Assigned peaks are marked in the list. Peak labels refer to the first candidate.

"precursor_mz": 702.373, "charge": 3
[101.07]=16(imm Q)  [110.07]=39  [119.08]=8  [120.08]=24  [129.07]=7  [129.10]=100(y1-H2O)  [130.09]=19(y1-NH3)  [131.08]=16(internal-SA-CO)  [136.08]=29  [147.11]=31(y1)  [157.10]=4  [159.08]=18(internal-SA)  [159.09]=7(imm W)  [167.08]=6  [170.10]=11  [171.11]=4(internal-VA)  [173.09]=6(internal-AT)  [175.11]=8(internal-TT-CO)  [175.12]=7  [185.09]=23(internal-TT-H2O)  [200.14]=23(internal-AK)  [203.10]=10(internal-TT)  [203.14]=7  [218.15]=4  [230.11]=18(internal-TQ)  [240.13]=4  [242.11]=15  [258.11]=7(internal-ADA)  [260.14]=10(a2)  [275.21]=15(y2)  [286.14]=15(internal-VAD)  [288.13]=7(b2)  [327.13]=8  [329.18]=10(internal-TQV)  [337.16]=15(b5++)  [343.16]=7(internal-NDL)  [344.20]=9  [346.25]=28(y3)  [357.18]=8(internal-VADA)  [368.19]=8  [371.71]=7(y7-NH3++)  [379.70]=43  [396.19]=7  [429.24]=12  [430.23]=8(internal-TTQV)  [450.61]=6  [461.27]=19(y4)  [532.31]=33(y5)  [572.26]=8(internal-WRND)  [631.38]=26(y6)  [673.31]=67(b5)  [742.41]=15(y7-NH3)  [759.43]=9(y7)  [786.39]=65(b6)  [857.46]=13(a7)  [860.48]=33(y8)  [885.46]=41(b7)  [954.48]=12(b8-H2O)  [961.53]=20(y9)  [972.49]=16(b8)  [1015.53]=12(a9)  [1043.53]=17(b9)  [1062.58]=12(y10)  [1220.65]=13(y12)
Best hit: TWRNDLVSATTTQVADAKK
Estimated probability: 0.99
Modifications: none; Chemical formula: C90H149N27O31; Matched intensity: 77%; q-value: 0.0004; Protein match: Inter-alpha-trypsin inhibitor heavy chain 2 (ITIH2, F7DAF6); Organism: Equus caballus; Observed mass: 2104.097 Da

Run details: The sample was obtained from Equus caballus. Synovial fluid from horses with varying osteoarthritis severity was analysed by label-free proteomics, both native and after ProteoMiner depletion. The study aims to find protein markers that stratify osteoarthritis severity. Experimental condition: material: synovial fluid; extract: ProteoMiner depleted. The peptides result from digestion with trypsin. These spectra were measured on Q Exactive.